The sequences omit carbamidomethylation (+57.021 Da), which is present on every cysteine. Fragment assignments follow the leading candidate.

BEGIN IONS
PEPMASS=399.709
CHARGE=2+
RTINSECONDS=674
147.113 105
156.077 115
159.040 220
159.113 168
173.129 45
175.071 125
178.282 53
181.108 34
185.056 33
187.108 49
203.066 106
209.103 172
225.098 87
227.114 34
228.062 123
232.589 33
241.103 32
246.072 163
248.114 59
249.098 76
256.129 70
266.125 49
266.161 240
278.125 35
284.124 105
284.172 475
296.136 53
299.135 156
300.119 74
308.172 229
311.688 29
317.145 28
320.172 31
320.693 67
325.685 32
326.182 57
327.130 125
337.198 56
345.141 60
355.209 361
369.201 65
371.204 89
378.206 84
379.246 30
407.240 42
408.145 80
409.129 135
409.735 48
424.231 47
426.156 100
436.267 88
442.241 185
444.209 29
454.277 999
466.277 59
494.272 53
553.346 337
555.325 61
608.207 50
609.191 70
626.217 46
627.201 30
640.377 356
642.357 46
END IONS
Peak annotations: y1 = 147.113, y2 = 284.172, y3 = 355.209, y4 = 454.277, y5 = 553.346, y6 = 640.377, y6^2 = 320.693, b1 = 159.040, b2 = 246.072, b3 = 345.141, b4 = 444.209, y2-H2O = 266.161, y3-H2O = 337.198, y4-H2O = 436.267, y6-H2O^2 = 311.688, b2-H2O = 228.062, b3-H2O = 327.130, a3 = 317.145, internal-SV-CO = 159.113, internal-AH-CO = 181.108, internal-SV = 187.108, internal-AH = 209.103, internal-VAH = 308.172, internal-VVAH = 407.240
Top candidate: [Carbamyl]-DSVVAHK
Reliability: 0.90
Also possible: nothing close
Molecular formula: C33H55N11O12
Theoretical neutral mass: 797.4032 Da
Bond coverage: 6 of 6
Precursor neutral mass: 797.403 Da

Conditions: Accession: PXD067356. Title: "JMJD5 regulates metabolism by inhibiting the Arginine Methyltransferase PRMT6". The study's record names Homo sapiens and Mus musculus. Recorded for this sample: genotype: JMJD5 wild type. Protease for the digest: trypsin. Note that the data were acquired on Orbitrap Fusion Lumos with HCD fragmentation.